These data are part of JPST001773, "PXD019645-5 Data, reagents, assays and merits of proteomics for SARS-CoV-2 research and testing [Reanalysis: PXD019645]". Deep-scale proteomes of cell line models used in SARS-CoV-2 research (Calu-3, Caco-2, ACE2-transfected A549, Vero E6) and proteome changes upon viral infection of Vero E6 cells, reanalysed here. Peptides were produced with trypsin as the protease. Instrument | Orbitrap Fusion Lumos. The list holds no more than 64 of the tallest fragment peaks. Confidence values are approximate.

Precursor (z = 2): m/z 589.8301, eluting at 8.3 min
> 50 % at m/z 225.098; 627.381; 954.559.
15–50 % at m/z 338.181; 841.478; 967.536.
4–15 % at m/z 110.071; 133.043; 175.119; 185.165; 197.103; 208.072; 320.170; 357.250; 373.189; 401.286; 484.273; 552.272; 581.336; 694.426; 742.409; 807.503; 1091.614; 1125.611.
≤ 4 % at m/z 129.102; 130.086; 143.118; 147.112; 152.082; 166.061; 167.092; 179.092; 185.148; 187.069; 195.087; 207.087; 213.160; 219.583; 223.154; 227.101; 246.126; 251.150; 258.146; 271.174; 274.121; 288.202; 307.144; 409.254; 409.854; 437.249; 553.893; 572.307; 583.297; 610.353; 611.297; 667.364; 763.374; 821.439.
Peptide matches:
  SHLVDPEILR	99%
Modifications: none
Precursor error: +0.1 ppm
Observed mass: 1177.646 Da
Residues whose order the peaks leave open: P6-E7
Fragment assignments:
| m/z | ion |
|---|---|
| 110.071 | imm(H) |
| 175.119 | y1 |
| 185.165 | internal LV-CO |
| 197.103 | a2 |
| 207.087 | b2-H2O |
| 213.160 | internal LV |
| 223.154 | internal HL-CO |
| 225.098 | b2 |
| 227.101 | internal PE |
| 251.150 | internal HL |
| 271.174 | y2-NH3 |
| 288.202 | y2 |
| 320.170 | b3-H2O |
| 338.181 | b3 |
| 401.286 | y3 |
| 409.254 | a4 |
| 437.249 | b4 |
| 552.272 | b5 |
| 610.353 | y5-NH3 |
| 627.381 | y5 |
| 742.409 | y6 |
| 841.478 | y7 |
| 954.559 | y8 |
| 1091.614 | y9 |